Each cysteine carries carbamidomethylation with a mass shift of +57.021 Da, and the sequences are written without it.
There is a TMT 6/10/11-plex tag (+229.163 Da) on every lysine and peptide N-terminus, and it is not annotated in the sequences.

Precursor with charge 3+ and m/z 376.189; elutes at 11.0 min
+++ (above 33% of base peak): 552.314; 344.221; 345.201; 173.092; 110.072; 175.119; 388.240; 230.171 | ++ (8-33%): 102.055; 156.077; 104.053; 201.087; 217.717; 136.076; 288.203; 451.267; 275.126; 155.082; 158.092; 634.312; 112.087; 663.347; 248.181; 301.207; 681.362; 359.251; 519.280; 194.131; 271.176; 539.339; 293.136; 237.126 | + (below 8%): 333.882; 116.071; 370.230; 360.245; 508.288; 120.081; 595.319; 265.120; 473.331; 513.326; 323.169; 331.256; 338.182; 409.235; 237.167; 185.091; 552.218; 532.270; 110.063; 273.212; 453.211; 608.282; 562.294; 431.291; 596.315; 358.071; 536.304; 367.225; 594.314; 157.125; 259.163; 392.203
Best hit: ASMDTVHH
Est. probability: 99%
Theoretical neutral mass: 1125.5440 Da; Explained intensity: 28%; Bonds covered: 7 of 7; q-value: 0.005; Protein match: Peptidylglycine alpha-amidating monooxygenase (Pam, P14925); Protein positions: 101-108; Organism: Rattus norvegicus; Residues whose order the peaks leave open: none
Interpreted peaks:
ion	m/z
y1	156.08
y2	293.14
y3	392.20
y5	608.28
b1	301.21
b2	388.24
b3	519.28
b4	634.31
y2-H2O	275.13
b2-H2O	370.23
a1	273.21
a2	360.25
int(TVH)	338.18
int(DTVH)	453.21
immonium M	104.05
immonium H	110.07
intact tag	230.17

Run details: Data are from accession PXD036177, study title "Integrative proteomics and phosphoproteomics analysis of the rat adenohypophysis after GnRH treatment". organism=Rattus norvegicus. Sample details: material: adenohypophysis; multiplexed conditions: negative control and GnRH (gonadorelin) treated. Proteolysis was carried out with trypsin. Measured on Q Exactive HF (HCD).